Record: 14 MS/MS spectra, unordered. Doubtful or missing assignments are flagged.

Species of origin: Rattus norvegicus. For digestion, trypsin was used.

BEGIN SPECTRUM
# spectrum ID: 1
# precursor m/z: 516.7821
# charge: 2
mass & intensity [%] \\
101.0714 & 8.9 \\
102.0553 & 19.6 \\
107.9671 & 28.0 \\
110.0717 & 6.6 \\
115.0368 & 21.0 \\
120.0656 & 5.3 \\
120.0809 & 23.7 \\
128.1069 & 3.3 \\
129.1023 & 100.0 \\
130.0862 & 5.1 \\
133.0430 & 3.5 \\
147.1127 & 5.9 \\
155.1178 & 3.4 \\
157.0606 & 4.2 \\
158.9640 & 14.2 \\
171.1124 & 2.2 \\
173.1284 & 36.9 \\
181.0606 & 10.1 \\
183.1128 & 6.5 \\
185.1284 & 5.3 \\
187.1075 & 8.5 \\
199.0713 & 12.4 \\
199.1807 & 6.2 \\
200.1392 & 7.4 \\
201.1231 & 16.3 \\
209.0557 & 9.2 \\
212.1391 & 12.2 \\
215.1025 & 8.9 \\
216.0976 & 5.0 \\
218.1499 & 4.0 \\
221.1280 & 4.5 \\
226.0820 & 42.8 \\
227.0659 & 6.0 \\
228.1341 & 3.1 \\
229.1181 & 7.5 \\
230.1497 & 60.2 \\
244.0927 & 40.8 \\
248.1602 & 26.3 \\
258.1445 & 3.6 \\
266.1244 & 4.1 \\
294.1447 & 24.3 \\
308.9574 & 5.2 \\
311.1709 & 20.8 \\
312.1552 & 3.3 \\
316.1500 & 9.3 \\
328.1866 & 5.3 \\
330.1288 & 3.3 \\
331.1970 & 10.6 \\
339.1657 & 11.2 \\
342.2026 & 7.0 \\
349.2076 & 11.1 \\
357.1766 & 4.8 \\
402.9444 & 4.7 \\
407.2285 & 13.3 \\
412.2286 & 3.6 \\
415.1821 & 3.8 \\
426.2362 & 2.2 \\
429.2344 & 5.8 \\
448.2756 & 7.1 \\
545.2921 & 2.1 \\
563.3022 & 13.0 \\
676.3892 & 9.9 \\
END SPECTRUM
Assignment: ENIIDVTKT
Conf.: 0.99
Precursor mass error: -0.2 ppm
Explained intensity: 39%
Termini: one end was not made by the enzyme
Fragment matches: 120.07 -> y1, 248.16 -> y2, 349.21 -> y3, 448.28 -> y4, 563.30 -> y5, 676.39 -> y6, 244.09 -> b2, 357.18 -> b3, 230.15 -> y2-H2O, 331.20 -> y3-H2O, 545.29 -> y5-H2O, 226.08 -> b2-H2O, 227.07 -> b2-NH3, 339.17 -> b3-H2O, 102.06 -> a1, 216.10 -> a2, 316.15 -> DVT internal, 328.19 -> IDV internal, 342.20 -> IID internal, 429.23 -> IDVT internal

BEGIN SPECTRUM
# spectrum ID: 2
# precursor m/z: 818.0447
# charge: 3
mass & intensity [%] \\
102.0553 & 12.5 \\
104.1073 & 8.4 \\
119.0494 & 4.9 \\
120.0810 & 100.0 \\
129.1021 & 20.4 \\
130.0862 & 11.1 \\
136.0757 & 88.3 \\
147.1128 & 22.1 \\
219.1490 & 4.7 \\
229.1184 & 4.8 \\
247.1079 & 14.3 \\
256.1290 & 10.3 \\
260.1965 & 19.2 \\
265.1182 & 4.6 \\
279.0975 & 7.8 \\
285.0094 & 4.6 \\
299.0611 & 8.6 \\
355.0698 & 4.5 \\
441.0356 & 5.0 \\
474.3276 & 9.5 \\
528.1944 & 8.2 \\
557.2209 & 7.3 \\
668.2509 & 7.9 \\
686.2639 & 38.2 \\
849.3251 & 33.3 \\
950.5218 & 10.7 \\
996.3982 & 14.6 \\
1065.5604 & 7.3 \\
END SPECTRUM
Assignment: (cam)-TPEDGEYFVEYDGGNTFTILK
Conf.: 0.70
Next best: anything else [0.30]
Fragment matches: 147.11 -> y1, 260.20 -> y2, 474.33 -> y4, 950.52 -> y9, 1065.56 -> y10, 256.13 -> b2, 557.22 -> b5, 686.26 -> b6, 849.33 -> b7, 996.40 -> b8, 129.10 -> y1-H2O, 130.09 -> y1-NH3, 668.25 -> b6-H2O, 229.12 -> VE internal, 279.10 -> YD internal, 528.19 -> PEDGE internal, 102.06 -> imm E, 120.08 -> imm F, 136.08 -> imm Y

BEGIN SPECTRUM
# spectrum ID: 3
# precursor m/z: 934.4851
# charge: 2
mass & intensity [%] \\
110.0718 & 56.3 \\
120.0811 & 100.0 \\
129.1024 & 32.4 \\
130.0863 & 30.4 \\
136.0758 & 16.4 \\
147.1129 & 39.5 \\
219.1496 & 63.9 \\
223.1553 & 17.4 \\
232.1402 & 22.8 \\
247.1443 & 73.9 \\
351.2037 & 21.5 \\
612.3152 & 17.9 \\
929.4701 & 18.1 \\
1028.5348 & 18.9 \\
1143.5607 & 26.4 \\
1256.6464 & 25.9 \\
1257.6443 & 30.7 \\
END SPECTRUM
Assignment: VFVEHIDVLENSLGFK and a sodium ion in place of a proton (+21.982 Da), position not fixed by the fragments
Conf.: 0.40
Next best: anything else [0.60]
Fragment matches: 147.11 -> y1, 351.20 -> y3, 929.47 -> y8, 1028.53 -> y9, 1143.56 -> y10, 1256.65 -> y11, 247.14 -> b2, 612.32 -> b5, 129.10 -> y1-H2O, 130.09 -> y1-NH3, 219.15 -> a2, 110.07 -> imm H, 120.08 -> imm F, 1257.64 -> y11 M+1

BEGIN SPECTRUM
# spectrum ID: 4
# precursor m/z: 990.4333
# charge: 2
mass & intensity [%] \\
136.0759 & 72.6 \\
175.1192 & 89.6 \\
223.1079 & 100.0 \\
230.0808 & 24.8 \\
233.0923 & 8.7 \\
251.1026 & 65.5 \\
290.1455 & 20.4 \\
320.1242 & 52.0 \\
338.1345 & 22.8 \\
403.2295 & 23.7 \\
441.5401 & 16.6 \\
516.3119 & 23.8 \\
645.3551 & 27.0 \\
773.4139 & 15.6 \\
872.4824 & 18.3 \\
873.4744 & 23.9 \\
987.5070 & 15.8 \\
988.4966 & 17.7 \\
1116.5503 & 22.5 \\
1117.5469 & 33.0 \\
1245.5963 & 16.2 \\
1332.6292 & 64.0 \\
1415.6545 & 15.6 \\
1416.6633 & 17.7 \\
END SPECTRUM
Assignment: SYSYM(ox)SQ(deam)EDVQELLDR
Conf.: 0.40
Next best: anything else [0.60]
Fragment matches: 175.12 -> y1, 290.15 -> y2, 403.23 -> y3, 516.31 -> y4, 645.36 -> y5, 773.41 -> y6, 872.48 -> y7, 987.51 -> y8, 1116.55 -> y9, 1245.60 -> y10, 1332.63 -> y11, 251.10 -> b2, 338.13 -> b3, 1415.65 -> y12-CH4SO, 233.09 -> b2-H2O, 320.12 -> b3-H2O, 223.11 -> a2, 136.08 -> imm Y, 1416.66 -> y12-CH4SO M+1

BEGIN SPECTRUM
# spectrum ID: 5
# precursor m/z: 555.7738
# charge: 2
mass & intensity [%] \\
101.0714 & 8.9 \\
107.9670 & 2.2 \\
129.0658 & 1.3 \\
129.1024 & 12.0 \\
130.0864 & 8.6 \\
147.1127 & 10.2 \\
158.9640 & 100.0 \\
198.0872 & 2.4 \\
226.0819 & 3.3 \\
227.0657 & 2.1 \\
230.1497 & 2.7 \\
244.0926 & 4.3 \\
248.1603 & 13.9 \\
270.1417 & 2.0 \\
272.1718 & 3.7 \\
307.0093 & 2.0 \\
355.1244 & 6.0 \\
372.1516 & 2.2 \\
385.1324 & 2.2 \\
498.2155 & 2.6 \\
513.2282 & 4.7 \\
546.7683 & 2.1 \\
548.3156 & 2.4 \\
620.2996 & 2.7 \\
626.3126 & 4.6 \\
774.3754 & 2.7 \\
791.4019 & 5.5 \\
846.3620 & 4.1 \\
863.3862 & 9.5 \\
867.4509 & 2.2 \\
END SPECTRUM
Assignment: QDQIIGADTK with a sodium ion in place of a proton (+21.982 Da); the site is not settled
Conf.: 0.90
Fragment matches: 147.11 -> y1, 248.16 -> y2, 513.23 -> y5, 626.31 -> y6, 867.45 -> y8, 244.09 -> b2, 372.15 -> b3, 863.39 -> b8, 129.10 -> y1-H2O, 130.09 -> y1-NH3, 230.15 -> y2-H2O, 226.08 -> b2-H2O, 227.07 -> b2-NH3, 355.12 -> b3-NH3, 846.36 -> b8-NH3, 101.07 -> a1, 546.77 -> prec-H2O^2

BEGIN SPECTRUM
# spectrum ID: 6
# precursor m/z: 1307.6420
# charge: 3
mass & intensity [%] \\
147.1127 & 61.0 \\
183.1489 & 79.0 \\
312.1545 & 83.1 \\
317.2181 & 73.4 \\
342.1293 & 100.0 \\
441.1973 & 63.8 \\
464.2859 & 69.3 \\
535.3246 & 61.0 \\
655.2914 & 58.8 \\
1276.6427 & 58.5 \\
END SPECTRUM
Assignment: VDPIPWNQAEGDLTPDEVVDLVNQGLQEGEQAFGIK
Conf.: 0.60
Next best: anything else [0.40]
Fragment matches: 147.11 -> y1, 317.22 -> y3, 464.29 -> y4, 535.32 -> y5, 1276.64 -> y12, 312.15 -> b3, 342.13 -> PDE internal, 441.20 -> PDEV internal, 655.29 -> PDEVVD internal

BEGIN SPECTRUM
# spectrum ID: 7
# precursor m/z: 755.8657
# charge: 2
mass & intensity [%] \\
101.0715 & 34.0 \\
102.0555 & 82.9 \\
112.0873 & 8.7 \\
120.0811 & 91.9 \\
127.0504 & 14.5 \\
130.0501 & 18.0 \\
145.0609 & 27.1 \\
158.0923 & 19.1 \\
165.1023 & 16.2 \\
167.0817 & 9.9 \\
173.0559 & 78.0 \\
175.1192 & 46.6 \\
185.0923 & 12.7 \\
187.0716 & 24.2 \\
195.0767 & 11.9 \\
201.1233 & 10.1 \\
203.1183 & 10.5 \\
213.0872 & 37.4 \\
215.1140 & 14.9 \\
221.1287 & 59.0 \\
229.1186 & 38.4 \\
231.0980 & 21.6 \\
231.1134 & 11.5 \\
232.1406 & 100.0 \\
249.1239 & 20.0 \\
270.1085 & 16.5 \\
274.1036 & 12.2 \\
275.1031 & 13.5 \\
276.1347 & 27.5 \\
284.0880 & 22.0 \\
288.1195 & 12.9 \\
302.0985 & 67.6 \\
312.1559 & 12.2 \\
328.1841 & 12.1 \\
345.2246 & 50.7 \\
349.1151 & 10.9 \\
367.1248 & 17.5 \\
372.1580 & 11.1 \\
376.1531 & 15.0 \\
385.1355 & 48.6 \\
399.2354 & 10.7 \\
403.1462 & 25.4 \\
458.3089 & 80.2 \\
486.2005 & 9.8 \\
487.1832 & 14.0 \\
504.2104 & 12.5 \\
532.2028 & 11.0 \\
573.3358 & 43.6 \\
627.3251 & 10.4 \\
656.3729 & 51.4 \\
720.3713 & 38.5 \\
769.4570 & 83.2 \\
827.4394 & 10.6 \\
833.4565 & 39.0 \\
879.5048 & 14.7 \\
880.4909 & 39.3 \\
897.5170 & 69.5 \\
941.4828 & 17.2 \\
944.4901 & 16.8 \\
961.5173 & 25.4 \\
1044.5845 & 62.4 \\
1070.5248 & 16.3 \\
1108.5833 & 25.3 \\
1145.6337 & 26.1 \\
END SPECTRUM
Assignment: DGETFQLM(ox)N(deam)LLGR
Conf.: 0.99
Precursor mass error: +2.3 ppm
Explained intensity: 84%
Protein's organism: Rattus norvegicus
Fragment matches: 175.12 -> y1, 232.14 -> y2, 345.22 -> y3, 458.31 -> y4, 573.34 -> y5, 720.37 -> y6, 833.46 -> y7, 961.52 -> y8, 1108.58 -> y9, 173.06 -> b2, 302.10 -> b3, 403.15 -> b4, 158.09 -> y1-NH3, 215.11 -> y2-NH3, 656.37 -> y6-CH4SO, 769.46 -> y7-CH4SO, 897.52 -> y8-CH4SO, 944.49 -> y8-NH3, 1044.58 -> y9-CH4SO, 1145.63 -> y10-CH4SO, 284.09 -> b3-H2O, 385.14 -> b4-H2O, 532.20 -> b5-H2O, 145.06 -> a2, 274.10 -> a3, 187.07 -> GE internal, 201.12 -> N(deam)L-CO internal, 213.09 -> ET-H2O internal, 221.13 -> TF-CO internal, 229.12 -> N(deam)L internal, 231.10 -> ET internal, 231.11 -> TF-H2O internal, 249.12 -> TF internal, 270.11 -> GET-H2O internal, 276.13 -> FQ internal, 288.12 -> GET internal, 376.15 -> LM(ox)N(deam) internal, 504.21 -> QLM(ox)N(deam) internal, 101.07 -> imm Q, 102.06 -> imm E, 112.09 -> imm R-NH3, 120.08 -> imm F

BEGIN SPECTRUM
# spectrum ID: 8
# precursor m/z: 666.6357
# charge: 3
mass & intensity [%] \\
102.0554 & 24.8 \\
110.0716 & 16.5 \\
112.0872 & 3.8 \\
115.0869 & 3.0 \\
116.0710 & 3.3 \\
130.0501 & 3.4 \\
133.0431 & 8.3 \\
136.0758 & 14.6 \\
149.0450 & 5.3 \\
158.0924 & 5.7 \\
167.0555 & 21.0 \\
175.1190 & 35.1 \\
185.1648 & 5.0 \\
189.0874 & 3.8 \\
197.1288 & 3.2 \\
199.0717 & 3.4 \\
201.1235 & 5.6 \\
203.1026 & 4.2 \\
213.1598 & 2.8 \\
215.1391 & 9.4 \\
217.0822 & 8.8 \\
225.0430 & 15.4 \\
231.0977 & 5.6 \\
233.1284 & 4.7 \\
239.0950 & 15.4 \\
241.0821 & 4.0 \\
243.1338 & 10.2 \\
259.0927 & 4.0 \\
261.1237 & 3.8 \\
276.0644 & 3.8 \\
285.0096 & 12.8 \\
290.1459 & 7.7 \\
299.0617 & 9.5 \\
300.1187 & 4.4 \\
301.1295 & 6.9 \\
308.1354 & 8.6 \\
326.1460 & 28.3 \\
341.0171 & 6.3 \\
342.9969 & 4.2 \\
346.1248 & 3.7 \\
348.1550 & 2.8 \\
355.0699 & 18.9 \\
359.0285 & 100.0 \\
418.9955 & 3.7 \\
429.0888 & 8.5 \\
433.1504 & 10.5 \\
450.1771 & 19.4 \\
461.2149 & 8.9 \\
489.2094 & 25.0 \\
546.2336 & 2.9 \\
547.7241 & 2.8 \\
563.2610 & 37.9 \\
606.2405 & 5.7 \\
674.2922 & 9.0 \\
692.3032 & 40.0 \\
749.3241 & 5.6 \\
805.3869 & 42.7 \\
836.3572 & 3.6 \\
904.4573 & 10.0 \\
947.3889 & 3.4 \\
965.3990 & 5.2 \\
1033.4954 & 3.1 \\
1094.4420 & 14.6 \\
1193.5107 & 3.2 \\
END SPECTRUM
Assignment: TSHYPYSEEVLQ(deam)LC(cam)DR
Conf.: 0.99
Precursor mass error: +0.8 ppm
Explained intensity: 66%
Protein's organism: Rattus norvegicus
Fragment matches: 175.12 -> y1, 290.15 -> y2, 450.18 -> y3, 563.26 -> y4, 692.30 -> y5, 805.39 -> y6, 904.46 -> y7, 1033.50 -> y8, 189.09 -> b2, 326.15 -> b3, 489.21 -> b4, 749.32 -> b6, 836.36 -> b7, 965.40 -> b8, 1094.44 -> b9, 547.72 -> b9^2, 1193.51 -> b10, 158.09 -> y1-NH3, 433.15 -> y3-NH3, 546.23 -> y4-NH3, 674.29 -> y5-H2O, 308.14 -> b3-H2O, 947.39 -> b8-H2O, 461.21 -> a4, 185.16 -> VL-CO internal, 199.07 -> SE-H2O internal, 213.16 -> VL internal, 215.14 -> LQ(deam)-CO internal, 217.08 -> SE internal, 231.10 -> EE-CO internal, 233.13 -> YP-CO internal, 241.08 -> EE-H2O internal, 243.13 -> LQ(deam) internal, 259.09 -> EE internal, 261.12 -> YP internal, 276.06 -> C(cam)D internal, 301.13 -> HY internal, 346.12 -> SEE internal, 348.16 -> PYS internal, 606.24 -> PYSEE internal, 102.06 -> imm E, 110.07 -> imm H, 112.09 -> imm R-NH3, 133.04 -> imm C(cam), 136.08 -> imm Y

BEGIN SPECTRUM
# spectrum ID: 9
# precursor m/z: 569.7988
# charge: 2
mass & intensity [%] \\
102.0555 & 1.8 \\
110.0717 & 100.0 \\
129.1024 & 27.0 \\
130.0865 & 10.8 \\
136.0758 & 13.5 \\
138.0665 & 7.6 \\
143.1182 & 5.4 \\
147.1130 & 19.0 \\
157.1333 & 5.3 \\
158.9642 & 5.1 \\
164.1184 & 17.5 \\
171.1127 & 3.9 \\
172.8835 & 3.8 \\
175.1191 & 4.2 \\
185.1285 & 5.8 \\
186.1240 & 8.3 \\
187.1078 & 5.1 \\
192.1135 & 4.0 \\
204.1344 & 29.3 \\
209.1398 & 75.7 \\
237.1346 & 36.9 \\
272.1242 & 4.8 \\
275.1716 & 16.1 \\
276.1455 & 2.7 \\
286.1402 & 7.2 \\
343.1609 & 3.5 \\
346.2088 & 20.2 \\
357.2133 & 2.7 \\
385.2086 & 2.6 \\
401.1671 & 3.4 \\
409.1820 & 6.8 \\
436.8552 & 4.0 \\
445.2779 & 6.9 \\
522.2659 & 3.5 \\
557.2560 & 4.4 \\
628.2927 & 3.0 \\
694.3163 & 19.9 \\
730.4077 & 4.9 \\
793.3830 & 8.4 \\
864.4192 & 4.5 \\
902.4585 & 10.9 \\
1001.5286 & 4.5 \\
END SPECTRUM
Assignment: HVGDLGN(deam)VAAGK
Conf.: 0.98
Precursor mass error: +4.6 ppm
Explained intensity: 85%
Fragment matches: 147.11 -> y1, 204.13 -> y2, 275.17 -> y3, 346.21 -> y4, 445.28 -> y5, 730.41 -> y8, 902.46 -> y10, 1001.53 -> y11, 237.13 -> b2, 409.18 -> b4, 522.27 -> b5, 694.32 -> b7, 793.38 -> b8, 864.42 -> b9, 129.10 -> y1-H2O, 130.09 -> y1-NH3, 186.12 -> y2-H2O, 187.11 -> y2-NH3, 276.15 -> b3-H2O, 209.14 -> a2, 143.12 -> LG-CO internal, 171.11 -> LG internal, 272.12 -> VGD internal, 286.14 -> GDL internal, 343.16 -> GDLG internal, 385.21 -> VGDL internal, 401.17 -> DLGN(deam) internal, 110.07 -> imm H

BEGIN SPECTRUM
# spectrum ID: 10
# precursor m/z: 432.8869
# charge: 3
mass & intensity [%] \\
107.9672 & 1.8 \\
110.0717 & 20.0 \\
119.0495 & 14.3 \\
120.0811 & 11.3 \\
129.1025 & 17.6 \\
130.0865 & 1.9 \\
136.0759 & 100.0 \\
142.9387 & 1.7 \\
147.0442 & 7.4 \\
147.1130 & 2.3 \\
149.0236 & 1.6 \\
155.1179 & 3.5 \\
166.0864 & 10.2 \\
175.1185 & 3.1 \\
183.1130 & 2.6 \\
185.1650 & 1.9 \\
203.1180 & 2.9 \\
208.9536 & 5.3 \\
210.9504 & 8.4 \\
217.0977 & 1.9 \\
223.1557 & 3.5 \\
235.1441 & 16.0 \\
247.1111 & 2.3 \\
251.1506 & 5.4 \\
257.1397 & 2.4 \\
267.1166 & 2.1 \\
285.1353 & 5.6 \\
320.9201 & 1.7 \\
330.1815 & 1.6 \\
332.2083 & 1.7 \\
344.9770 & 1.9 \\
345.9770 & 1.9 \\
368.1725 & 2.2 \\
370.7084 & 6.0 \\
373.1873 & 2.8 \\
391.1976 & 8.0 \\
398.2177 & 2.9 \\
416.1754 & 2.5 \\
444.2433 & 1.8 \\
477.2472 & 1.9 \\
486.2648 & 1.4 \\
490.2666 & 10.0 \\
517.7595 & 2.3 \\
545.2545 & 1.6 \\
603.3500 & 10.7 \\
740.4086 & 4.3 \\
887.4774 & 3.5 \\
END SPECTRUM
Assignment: YVM(ox)FHLVN(-nh3)FK
Conf.: 0.75
Next best: anything else [0.25]
Fragment matches: 147.11 -> y1, 391.20 -> y3, 490.27 -> y4, 603.35 -> y5, 740.41 -> y6, 370.71 -> y6^2, 887.48 -> y7, 444.24 -> y7^2, 517.76 -> y8^2, 129.10 -> y1-H2O, 130.09 -> y1-NH3, 373.19 -> y3-H2O, 235.14 -> a2, 223.16 -> HL-CO internal, 247.11 -> VM(ox) internal, 251.15 -> HL internal, 257.14 -> FH-CO internal, 285.14 -> FH internal, 398.22 -> FHL internal, 545.25 -> M(ox)FHL internal, 110.07 -> imm H, 120.08 -> imm F, 136.08 -> imm Y

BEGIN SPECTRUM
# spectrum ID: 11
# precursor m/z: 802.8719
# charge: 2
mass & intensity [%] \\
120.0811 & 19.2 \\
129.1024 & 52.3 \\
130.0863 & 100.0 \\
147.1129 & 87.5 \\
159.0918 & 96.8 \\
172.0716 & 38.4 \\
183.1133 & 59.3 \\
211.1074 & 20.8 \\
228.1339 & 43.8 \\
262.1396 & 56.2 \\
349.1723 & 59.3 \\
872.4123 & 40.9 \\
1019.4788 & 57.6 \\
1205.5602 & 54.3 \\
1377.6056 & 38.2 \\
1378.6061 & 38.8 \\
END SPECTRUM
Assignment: not identified

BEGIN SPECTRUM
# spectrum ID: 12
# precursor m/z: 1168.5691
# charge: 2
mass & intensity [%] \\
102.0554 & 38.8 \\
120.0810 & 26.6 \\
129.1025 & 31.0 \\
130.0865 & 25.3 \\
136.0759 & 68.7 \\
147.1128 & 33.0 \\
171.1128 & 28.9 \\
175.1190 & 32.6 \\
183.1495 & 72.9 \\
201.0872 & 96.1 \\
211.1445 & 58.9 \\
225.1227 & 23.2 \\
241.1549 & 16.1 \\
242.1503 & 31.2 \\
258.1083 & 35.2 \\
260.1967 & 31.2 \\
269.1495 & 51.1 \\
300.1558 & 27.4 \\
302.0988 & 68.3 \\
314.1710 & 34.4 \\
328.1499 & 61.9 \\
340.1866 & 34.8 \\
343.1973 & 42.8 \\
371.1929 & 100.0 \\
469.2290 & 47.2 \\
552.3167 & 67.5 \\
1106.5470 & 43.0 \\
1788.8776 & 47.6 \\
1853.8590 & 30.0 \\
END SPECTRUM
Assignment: AELGIPLEEVDLNEM(ox)N(deam)YLTR
Conf.: 0.45
Next best: AELGIPLEEVDLN(deam)EM(ox)NYLTR [0.10]; anything else [0.45]
Fragment matches under the best match: 175.12 -> y1, 552.32 -> y4, 201.09 -> b2, 314.17 -> b3, 371.19 -> b4, 1106.55 -> y9-CH4SO, 1788.88 -> y15-CH4SO, 343.20 -> a4, 300.16 -> ELG internal, 340.19 -> PLE internal, 469.23 -> PLEE internal, 102.06 -> imm E, 136.08 -> imm Y

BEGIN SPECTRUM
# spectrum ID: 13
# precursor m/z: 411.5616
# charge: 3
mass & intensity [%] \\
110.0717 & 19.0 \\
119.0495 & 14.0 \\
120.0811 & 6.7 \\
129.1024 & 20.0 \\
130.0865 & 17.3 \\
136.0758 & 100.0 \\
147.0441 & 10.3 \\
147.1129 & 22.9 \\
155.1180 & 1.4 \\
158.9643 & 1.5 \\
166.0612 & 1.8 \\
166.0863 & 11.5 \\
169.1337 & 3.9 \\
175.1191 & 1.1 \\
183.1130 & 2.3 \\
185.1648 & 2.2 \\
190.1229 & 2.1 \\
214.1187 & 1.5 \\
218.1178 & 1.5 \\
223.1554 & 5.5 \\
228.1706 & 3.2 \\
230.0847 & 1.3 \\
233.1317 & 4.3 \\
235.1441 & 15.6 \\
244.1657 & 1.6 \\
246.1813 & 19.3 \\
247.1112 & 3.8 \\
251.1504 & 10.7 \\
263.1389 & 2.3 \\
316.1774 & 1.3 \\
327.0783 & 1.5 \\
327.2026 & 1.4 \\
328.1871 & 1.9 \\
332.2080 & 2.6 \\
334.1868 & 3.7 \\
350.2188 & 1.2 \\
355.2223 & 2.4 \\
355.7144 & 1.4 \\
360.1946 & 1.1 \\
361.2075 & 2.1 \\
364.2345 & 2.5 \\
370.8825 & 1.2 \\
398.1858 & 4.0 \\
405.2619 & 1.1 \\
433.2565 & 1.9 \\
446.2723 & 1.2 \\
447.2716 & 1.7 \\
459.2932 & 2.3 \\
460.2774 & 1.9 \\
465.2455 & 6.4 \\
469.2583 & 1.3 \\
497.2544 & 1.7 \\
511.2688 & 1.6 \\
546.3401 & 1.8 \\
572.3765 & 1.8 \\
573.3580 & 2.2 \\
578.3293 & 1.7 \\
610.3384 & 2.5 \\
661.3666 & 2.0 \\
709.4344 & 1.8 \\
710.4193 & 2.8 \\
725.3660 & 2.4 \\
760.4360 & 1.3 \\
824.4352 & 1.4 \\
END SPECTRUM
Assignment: YVM(ox)IHLVN(deam)VK
Conf.: 0.99
Precursor mass error: -0.4 ppm
Explained intensity: 71%
Protein's organism: Rattus norvegicus
Fragment matches: 147.11 -> y1, 246.18 -> y2, 361.21 -> y3, 460.28 -> y4, 573.36 -> y5, 710.42 -> y6, 355.71 -> y6^2, 263.14 -> b2, 129.10 -> y1-H2O, 130.09 -> y1-NH3, 228.17 -> y2-H2O, 235.14 -> a2, 223.16 -> IH-CO internal, 247.11 -> VM(ox) internal, 251.15 -> IH internal, 328.19 -> LVN(deam) internal, 350.22 -> HLV internal, 360.19 -> VM(ox)I internal, 364.23 -> IHL internal, 398.19 -> M(ox)IH internal, 465.25 -> HLVN(deam) internal, 497.25 -> VM(ox)IH internal, 511.27 -> M(ox)IHL internal, 110.07 -> imm H, 136.08 -> imm Y

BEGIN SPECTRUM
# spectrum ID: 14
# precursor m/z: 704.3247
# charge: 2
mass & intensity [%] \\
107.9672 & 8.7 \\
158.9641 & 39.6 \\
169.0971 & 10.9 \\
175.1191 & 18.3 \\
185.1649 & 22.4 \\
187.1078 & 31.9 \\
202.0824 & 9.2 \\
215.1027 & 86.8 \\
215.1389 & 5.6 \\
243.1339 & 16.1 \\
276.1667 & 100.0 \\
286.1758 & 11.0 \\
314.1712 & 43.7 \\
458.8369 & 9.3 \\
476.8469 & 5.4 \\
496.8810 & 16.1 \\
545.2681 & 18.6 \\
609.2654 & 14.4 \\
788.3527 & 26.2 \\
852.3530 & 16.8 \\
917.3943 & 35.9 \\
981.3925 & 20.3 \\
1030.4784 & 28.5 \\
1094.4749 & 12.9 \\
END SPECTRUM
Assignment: VDVLENQ(deam)AM(ox)DTR
Conf.: 0.65
Next best: VDVLEN(deam)QAM(ox)DTR [0.30]
Fragment matches under the best match: 175.12 -> y1, 276.17 -> y2, 609.27 -> y5, 852.35 -> y7, 981.39 -> y8, 1094.47 -> y9, 215.10 -> b2, 314.17 -> b3, 545.27 -> y5-CH4SO, 788.35 -> y7-CH4SO, 917.39 -> y8-CH4SO, 1030.48 -> y9-CH4SO, 187.11 -> a2, 286.18 -> a3, 215.14 -> LE-CO internal, 243.13 -> LE internal